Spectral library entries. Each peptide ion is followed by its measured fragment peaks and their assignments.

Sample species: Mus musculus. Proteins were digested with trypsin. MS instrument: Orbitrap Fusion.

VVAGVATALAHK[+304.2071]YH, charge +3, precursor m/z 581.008
110.072   104 imm. H
143.118   47 internal-VA-28
155.082   36 internal-AT-18
156.077   150 y(1)
157.098   26 internal-GV
171.113   46 internal-VA
171.150   1000 a(2)
173.093   41 internal-AT
183.114   47
199.145   390 b(2)
200.140   28
209.104   34 internal-AH
226.119   70
228.135   223 internal-VAG
230.171   31
254.151   38
270.182   39 b(3)
271.178   33
299.173   69 internal-AGVA
299.209   69 a(4)
301.131   42 y(2)-18
305.216   134 tag ion
311.172   37
319.141   98 y(2)
321.208   33
325.188   28
327.204   82 b(4)
357.215   33 internal-ATAL
376.226   28 y(3)^2
382.210   91
388.289   222
400.221   39
444.756   123 y(4)^2
453.247   66
461.306   67
463.792   26
471.258   32
480.274   69 y(5)^2
499.311   57
536.817   56 y(6)^2
570.370   66 internal-HK[+304.2071]
572.335   43 y(7)^2
596.374   64 internal-K[+304.2071]Y
612.875   43
622.859   72 y(8)^2
641.407   57 internal-AHK[+304.2071]
658.378   89 y(9)^2
694.407   27
705.438   30
715.423   33
733.434   36 y(3)-18
736.422   28 y(11)^2
736.924   32 y(11)^2 M+1
751.444   185 y(3)
771.941   55 y(12)^2
792.439   32
804.470   37 internal-AHK[+304.2071]Y
888.503   149 y(4)
959.540   108 y(5)
1072.623   53 y(6)
1143.660   43 y(7)
1155.610   27
1382.737   39
1388.757   35
Conf.: 99%

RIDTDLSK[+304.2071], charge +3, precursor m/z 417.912
112.087   31 imm. R-17
113.017   17
115.799   16
143.438   21
153.615   23
157.109   40
160.354   21
164.361   23
167.118   25
168.701   21
174.153   25
181.536   104
199.072   29
201.124   35 internal-LS
225.171   140
226.164   25 y(1)^2
230.171   111
242.198   41 a(2)
247.918   29
253.167   41 b(2)-17
270.193   85 b(2)
287.220   46
292.396   26
299.664   26
305.215   256 tag ion
313.235   55
322.242   54
331.657   28
347.237   74
356.968   32
362.249   72
368.194   83 b(3)-17
385.221   388 b(3)
388.228   56
388.288   43
441.248   38
442.243   35
451.321   373 y(1)
458.275   42 a(4)
468.258   106 b(4)-18
469.242   47 b(4)-17
473.227   143
481.261   38
486.269   116 b(4)
498.287   42
512.284   67
529.311   200
538.354   190 y(2)
540.243   44
542.247   30
584.269   144 b(5)-17
601.260   49
601.296   1000 b(5)
738.992   31
969.468   26
1146.847   32
1173.990   30
1184.976   32
1215.366   30
1215.509   27
Conf.: 99%

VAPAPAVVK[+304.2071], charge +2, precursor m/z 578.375
112.478   18
115.064   16
117.331   16
118.712   16
120.325   15
120.479   21
121.368   17
140.269   20
141.103   388 internal-AP-28
141.614   22
143.093   18
143.118   91 a(2)
148.453   21
160.827   22
164.543   24
168.825   25
169.098   1000 internal-AP
169.714   22
171.113   76 b(2)
171.150   25
176.301   26
181.545   97
185.453   23
213.140   22
230.171   48
232.178   30
240.134   49 internal-APA
240.171   54 a(3)
266.151   33 internal-PAP
268.167   549 b(3)
305.215   29 tag ion
311.209   32 a(4)
337.188   109 internal-APAP
339.204   48 b(4)
339.240   62
358.823   29
364.509   29
367.236   81 internal-PAVV
409.279   163 y(5)^2
434.216   45
451.322   833 y(1)
550.391   820 y(2)
649.459   461 y(3)
720.497   267 y(4)
817.550   360 y(5)
819.693   28
Conf.: 99%